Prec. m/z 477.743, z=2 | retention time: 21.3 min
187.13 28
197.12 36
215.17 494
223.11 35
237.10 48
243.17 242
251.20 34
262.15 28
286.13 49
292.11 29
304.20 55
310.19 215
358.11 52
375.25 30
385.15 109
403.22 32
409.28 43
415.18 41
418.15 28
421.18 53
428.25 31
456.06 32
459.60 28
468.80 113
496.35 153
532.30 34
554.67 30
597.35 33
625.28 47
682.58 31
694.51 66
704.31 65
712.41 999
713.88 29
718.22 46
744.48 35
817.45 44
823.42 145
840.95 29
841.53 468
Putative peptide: LESESVYK - confident, 99%
Explained intensity: 72%
Cleavages seen: 6 of 7
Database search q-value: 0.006
Species: Mus musculus
Order not fixed by the main ion series: Y7-K8
Peak labels: 215.17 (a2) | 243.17 (b2) | 292.11 (y2-H2O) | 310.19 (y2) | 409.28 (y3) | 421.18 (y7²⁺) | 468.80 (parent-H2O²⁺) | 496.35 (y4) | 625.28 (y5) | 712.41 (y6) | 823.42 (y7-H2O) | 841.53 (y7)

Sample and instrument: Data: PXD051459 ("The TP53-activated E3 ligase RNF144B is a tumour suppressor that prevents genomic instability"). The material is from Mus musculus. The study asks which proteins the TP53 target E3 ubiquitin ligase RNF144B controls during suppression of transformation. Oncogene-expressing (E1A and HRas G12V) mouse embryonic fibroblasts carrying a control shRNA against Renilla luciferase or an shRNA against Rnf144b were compared by label-free steady-state proteomics in three biological replicates each. Protease used: trypsin. Recorded with HCD fragmentation (instrument: Orbitrap Eclipse). Low-resolution MS/MS; allow 0.5 m/z on fragment masses.